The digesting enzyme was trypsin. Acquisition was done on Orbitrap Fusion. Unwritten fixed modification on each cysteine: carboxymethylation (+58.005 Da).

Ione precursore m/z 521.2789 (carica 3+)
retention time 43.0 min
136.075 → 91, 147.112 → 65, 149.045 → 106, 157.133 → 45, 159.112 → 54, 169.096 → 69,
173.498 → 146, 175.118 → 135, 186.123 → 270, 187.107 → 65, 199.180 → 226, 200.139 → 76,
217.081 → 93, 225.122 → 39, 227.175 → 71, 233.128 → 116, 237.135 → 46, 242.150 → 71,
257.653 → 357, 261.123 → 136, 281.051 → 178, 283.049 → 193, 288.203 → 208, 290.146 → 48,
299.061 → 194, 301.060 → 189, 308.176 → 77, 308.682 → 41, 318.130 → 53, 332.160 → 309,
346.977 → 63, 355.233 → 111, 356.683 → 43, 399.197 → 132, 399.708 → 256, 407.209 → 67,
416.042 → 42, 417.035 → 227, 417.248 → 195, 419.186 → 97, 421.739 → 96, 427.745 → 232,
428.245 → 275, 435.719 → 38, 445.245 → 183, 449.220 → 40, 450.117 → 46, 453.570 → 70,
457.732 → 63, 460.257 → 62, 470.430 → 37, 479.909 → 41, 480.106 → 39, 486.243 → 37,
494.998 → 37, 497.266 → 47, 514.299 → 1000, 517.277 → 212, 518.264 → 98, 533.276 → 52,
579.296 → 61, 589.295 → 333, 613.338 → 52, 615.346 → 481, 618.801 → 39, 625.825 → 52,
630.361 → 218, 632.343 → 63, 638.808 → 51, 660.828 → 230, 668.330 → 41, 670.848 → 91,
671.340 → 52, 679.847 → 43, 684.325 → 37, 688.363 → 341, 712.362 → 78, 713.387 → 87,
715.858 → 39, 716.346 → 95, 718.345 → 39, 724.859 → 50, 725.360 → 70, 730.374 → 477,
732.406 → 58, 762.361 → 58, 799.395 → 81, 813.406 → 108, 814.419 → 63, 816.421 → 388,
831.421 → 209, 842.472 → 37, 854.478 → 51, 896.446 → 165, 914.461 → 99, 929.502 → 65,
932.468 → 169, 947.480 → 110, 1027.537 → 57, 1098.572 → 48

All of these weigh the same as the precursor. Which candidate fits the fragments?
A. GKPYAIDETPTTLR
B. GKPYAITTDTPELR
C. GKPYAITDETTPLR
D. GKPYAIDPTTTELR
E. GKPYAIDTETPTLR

GKPYAITTDTPELR, listed as B.

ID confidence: confident
Marked peaks: {"immonium Y": 136.075, "b(2)-NH3+": 169.096, "y(1)+": 175.118, "b(2)+": 186.123, "int TD": 217.081, "int PY-CO": 233.128, "y(4)++": 257.653, "int PY": 261.123, "y(2)+": 288.203, "y(5)++": 308.176, "int TTD": 318.130, "int PYA": 332.160, "y(6)-H2O++": 356.683, "y(7)-H2O++": 407.209, "y(3)+": 417.248, "int PYAI": 445.245, "y(8)-H2O++": 457.732, "int KPYA": 460.257, "y(4)-NH3+": 497.266, "y(4)+": 514.299, "b(5)+": 517.277, "b(6)-NH3+": 613.338, "y(5)+": 615.346, "b(6)+": 630.361, "y(12)-H2O++": 679.847, "y(6)-H2O+": 712.362, "y(6)+": 730.374, "y(7)-H2O+": 813.406, "y(7)+": 831.421, "y(8)-H2O+": 914.461, "y(8)+": 932.468, "b(9)+": 947.480, "y(9)-H2O+": 1027.537, "y(10)-H2O+": 1098.572}